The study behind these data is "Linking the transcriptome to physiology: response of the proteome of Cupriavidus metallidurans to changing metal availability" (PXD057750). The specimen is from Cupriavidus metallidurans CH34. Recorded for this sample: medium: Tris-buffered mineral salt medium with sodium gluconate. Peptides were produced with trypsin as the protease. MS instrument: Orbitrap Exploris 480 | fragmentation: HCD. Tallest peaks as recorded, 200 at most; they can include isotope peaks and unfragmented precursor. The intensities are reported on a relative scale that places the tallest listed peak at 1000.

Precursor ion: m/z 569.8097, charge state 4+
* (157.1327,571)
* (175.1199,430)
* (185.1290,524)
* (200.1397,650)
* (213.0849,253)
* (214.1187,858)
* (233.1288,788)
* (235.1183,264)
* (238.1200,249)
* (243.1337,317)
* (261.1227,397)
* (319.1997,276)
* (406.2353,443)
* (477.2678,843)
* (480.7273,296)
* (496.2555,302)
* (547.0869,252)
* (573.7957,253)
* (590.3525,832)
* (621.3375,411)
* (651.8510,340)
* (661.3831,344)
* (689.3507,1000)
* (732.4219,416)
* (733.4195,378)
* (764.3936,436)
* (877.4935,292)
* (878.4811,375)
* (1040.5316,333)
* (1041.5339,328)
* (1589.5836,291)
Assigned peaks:
y3: 319.1997
y4: 406.2353
y5: 477.2678
y6: 590.3525
b12++: 651.8510
y7: 661.3831
y8: 732.4219
y8 M+1: 733.4195
b14-NH3++: 764.3936
Peptide call: EKNVDKDVVFGALEAALASATK, good, 90%
Mods: none
Theoretical neutral mass: 2275.2060 Da
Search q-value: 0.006
From protein: Transcription termination/antitermination protein NusA (nusA, Q1LLR5)
Location: 15-36
Observed mass: 2275.210 Da
Residues whose order the peaks leave open: E1-A12, L13-E14, A20-K22